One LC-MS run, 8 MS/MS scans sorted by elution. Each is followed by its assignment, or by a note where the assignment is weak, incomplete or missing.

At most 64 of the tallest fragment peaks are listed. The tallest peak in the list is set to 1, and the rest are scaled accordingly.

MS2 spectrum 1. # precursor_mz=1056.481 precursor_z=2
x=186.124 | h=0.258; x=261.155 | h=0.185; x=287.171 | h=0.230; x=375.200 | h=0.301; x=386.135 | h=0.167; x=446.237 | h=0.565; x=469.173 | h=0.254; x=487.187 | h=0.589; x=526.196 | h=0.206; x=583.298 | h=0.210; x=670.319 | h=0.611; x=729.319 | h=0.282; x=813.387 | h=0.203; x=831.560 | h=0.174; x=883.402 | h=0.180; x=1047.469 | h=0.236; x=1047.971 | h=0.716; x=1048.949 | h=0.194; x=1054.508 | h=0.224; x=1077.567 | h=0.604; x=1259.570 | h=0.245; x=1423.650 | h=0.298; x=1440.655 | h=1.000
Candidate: C(cam)NGESLRTFAYM(ox)YKNNK
Certainty: weak
Peaks accounted for: 1047.971 [p-NH3^2], 375.200 [y3], 1047.469 [p-H2O^2], 813.387 [y6], 261.155 [y2]

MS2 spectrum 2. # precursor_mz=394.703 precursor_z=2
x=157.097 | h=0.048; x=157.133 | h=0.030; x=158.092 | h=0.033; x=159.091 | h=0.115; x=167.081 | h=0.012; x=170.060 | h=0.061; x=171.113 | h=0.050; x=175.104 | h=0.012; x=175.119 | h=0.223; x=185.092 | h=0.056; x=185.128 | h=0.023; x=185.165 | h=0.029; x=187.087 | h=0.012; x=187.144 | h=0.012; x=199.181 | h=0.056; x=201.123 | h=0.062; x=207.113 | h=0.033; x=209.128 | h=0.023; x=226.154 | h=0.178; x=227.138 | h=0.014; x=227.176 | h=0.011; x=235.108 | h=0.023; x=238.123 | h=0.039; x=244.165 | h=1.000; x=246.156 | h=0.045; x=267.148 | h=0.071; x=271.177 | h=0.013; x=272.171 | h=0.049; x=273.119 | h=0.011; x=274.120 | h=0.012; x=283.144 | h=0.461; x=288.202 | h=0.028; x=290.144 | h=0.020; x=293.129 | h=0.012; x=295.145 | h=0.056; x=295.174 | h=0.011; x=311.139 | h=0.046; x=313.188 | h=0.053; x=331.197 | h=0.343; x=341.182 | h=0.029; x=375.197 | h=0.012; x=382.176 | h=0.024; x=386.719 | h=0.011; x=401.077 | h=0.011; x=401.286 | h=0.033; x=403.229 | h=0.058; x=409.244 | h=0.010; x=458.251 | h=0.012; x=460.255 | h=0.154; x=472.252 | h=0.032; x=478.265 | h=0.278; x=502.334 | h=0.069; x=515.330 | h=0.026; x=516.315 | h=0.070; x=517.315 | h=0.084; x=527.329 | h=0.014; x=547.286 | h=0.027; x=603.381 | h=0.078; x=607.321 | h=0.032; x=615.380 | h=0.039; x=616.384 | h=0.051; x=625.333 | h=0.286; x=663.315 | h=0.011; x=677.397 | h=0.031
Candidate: no reliable match

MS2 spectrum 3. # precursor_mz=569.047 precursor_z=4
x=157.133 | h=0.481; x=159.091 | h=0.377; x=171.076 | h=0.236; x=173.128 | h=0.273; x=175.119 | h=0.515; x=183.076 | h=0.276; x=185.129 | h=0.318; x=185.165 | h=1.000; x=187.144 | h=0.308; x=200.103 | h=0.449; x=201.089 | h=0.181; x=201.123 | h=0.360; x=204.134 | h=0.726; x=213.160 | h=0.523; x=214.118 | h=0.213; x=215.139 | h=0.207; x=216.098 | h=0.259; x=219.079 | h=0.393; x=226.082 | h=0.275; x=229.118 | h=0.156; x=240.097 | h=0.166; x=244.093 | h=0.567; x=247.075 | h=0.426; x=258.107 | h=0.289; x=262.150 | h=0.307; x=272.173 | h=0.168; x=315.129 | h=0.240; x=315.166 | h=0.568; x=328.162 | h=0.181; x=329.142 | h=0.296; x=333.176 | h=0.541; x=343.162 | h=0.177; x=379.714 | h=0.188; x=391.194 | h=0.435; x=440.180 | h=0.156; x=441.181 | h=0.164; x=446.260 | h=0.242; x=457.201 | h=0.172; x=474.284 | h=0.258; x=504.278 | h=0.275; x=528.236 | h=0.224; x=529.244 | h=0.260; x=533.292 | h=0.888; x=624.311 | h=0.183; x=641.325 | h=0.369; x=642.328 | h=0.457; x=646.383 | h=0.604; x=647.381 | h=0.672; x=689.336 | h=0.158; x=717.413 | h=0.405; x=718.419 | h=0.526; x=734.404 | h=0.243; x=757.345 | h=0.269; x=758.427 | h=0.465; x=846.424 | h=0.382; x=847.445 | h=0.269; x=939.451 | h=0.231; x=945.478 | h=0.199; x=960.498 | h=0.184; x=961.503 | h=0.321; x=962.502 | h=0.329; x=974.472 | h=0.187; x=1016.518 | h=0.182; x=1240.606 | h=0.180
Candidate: IVLANGDVLHSHAVEAGDIWR via the M+1 peak
Certainty: strong
Intensity explained: 16%
Peaks accounted for: 185.165 [a2], 213.160 [b2], 175.119 [y1], 159.091 [imm. W], 474.284 [y3], 945.478 [y8], 1016.518 [y9], 1240.606 [y11], 689.336 [y12^2]

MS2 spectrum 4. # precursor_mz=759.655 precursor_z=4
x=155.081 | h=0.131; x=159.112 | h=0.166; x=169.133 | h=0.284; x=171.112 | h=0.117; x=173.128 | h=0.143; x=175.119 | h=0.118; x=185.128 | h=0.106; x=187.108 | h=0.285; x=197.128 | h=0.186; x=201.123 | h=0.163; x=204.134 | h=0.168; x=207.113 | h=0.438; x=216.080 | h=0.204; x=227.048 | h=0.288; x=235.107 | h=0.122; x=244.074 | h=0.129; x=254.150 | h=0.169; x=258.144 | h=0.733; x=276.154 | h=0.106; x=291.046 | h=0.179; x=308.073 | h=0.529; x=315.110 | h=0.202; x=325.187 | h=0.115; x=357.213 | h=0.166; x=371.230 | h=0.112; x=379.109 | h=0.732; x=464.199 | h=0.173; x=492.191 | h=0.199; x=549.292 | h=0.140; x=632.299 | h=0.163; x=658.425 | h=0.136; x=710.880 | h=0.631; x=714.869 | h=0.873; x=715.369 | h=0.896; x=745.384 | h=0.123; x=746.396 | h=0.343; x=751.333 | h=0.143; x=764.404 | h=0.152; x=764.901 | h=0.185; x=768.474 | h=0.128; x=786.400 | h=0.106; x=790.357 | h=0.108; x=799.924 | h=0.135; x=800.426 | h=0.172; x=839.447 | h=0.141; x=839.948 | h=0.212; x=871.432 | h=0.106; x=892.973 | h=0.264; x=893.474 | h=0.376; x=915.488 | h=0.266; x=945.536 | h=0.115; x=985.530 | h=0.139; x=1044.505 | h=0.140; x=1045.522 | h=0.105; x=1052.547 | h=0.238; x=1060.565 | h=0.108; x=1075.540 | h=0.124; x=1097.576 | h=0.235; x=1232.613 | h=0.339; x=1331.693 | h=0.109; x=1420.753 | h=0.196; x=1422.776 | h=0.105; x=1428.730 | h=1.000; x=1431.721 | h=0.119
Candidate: no reliable match
A peptide near this m/z would explain some peaks: C(cam)M(ox)AISVAVPVGDDTADRLIEK [z=3] - 276.154 [y2], 308.073 [b2], 379.109 [b3], 492.191 [b4], 658.425 [y5], 945.536 [y8], 1060.565 [y9], 1232.613 [y11], 1428.730 [y13]

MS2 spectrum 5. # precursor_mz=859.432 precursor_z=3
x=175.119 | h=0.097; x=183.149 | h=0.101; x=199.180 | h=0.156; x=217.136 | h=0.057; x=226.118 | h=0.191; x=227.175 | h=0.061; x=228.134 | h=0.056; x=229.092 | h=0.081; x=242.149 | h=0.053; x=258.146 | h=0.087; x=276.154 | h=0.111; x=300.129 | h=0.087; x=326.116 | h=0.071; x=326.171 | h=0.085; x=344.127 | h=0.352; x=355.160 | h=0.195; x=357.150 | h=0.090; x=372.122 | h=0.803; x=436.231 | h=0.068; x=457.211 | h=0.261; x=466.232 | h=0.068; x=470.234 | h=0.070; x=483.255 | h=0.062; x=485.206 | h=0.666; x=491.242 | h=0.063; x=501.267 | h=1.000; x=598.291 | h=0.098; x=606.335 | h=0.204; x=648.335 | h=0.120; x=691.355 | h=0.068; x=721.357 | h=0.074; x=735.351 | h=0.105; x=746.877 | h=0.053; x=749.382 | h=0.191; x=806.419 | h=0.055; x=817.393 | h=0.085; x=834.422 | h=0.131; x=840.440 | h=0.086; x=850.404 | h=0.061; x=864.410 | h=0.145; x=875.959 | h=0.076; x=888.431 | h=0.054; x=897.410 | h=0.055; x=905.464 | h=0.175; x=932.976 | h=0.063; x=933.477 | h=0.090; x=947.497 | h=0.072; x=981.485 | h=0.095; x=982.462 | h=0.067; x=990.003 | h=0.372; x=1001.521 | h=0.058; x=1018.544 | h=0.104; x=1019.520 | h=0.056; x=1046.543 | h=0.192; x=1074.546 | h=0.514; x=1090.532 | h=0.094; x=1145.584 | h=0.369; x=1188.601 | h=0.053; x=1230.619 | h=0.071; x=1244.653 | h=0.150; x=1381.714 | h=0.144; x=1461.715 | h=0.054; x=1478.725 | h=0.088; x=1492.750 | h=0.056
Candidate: unknown

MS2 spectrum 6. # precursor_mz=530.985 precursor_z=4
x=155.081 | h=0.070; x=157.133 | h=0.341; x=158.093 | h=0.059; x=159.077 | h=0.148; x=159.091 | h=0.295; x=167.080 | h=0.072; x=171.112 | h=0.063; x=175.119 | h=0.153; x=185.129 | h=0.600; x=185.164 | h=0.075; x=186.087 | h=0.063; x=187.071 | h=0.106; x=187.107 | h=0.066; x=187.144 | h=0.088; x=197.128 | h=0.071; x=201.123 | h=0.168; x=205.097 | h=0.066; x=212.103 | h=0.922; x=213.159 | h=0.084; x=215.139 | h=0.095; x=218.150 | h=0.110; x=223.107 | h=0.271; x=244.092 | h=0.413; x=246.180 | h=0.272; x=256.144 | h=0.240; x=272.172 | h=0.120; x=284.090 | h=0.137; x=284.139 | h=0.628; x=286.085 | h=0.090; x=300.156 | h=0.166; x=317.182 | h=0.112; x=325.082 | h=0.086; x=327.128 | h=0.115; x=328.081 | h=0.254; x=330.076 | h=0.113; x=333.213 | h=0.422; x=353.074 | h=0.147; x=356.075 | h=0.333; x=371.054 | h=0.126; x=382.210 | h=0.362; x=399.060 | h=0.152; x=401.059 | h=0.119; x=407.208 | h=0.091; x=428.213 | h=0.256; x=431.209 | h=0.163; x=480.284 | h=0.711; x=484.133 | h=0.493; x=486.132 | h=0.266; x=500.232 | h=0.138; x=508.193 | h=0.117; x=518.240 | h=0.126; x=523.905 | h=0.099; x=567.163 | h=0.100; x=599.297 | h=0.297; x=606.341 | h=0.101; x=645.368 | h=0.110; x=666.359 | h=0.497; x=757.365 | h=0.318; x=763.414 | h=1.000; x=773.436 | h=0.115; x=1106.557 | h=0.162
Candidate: unassigned

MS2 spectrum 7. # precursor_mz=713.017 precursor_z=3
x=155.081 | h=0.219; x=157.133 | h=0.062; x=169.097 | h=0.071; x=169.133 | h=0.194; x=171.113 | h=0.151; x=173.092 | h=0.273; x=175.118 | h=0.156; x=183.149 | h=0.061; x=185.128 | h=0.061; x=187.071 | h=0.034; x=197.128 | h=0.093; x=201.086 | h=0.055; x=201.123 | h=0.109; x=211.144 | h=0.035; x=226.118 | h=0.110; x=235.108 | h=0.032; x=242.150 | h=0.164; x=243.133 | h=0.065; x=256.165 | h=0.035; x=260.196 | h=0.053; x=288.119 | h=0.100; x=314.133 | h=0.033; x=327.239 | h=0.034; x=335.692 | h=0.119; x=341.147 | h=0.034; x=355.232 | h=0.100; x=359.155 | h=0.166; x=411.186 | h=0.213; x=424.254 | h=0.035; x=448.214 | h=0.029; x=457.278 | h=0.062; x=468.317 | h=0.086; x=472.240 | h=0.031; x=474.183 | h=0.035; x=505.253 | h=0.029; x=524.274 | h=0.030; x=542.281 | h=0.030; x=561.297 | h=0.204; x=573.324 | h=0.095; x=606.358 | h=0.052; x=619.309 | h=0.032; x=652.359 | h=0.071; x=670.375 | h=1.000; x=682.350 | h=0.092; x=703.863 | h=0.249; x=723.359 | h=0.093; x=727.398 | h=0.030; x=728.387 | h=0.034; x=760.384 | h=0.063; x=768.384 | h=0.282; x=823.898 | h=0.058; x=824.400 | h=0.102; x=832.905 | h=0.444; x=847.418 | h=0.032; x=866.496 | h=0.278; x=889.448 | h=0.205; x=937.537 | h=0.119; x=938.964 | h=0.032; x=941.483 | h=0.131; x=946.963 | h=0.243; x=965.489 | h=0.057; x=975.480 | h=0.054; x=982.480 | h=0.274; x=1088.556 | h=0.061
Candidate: not identified
A peptide near this m/z would explain some peaks: VAALLSGDVDFIAPVPPTDLK [z=3] - 171.113 [b2], 242.150 [b3], 260.196 [y2], 355.232 [b4], 468.317 [b5], 573.324 [y5], 670.375 [y6], 727.398 [b8], 866.496 [y8], 937.537 [y9], 1088.556 [b11]

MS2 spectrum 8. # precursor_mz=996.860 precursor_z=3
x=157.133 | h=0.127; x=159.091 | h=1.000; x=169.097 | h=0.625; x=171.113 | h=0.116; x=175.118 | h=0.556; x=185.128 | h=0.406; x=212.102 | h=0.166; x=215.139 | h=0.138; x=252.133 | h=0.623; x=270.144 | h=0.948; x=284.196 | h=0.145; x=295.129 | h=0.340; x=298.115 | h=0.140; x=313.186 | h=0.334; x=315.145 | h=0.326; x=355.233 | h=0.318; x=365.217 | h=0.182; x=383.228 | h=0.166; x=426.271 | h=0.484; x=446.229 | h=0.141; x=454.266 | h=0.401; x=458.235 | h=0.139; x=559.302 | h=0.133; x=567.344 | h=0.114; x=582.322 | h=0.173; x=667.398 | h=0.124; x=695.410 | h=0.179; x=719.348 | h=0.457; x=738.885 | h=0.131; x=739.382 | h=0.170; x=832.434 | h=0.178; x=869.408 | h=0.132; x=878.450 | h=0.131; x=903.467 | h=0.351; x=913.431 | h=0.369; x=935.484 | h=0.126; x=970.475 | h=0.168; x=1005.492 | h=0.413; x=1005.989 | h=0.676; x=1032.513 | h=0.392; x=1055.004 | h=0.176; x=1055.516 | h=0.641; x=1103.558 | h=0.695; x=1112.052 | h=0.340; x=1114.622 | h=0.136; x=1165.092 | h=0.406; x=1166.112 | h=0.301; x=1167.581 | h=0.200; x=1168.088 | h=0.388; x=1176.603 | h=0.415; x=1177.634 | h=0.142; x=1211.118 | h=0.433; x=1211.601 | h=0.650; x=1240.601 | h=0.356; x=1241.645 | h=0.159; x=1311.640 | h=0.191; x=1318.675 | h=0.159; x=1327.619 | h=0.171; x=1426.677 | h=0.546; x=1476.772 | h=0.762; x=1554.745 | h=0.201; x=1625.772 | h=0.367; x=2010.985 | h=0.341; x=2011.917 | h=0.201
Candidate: not identified
A peptide near this m/z would explain some peaks: IAPATLAQLVALAEAQDAHAEALC(cam)LGVDR [z=3] - 175.118 [y1], 185.128 [b2], 454.266 [b5], 719.348 [y6], 832.434 [y7], 903.467 [y8], 1032.513 [y9], 1103.558 [y10], 1311.640 [y12], 1426.677 [y13], 1625.772 [y15]

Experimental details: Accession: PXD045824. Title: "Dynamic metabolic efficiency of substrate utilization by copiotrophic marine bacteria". The study covers Alteromonas macleodii and Ruegeria pomeroyi DSS-3. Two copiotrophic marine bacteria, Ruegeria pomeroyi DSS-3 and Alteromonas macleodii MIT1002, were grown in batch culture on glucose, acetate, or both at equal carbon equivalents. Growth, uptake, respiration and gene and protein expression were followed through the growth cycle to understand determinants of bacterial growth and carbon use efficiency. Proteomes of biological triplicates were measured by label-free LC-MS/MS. Protein extracts, tryptic digest; trap and C18 Reprosil-Gold nanoLC column, 190 min formic acid/acetonitrile gradient; Orbitrap Fusion, orbitrap MS1 at 240000 resolution, data-dependent ion-trap MS/MS, label-free. Experimental condition: strain: DSS-3; material: cells; medium: acetate. Digest: trypsin. MS/MS acquired on Orbitrap Fusion.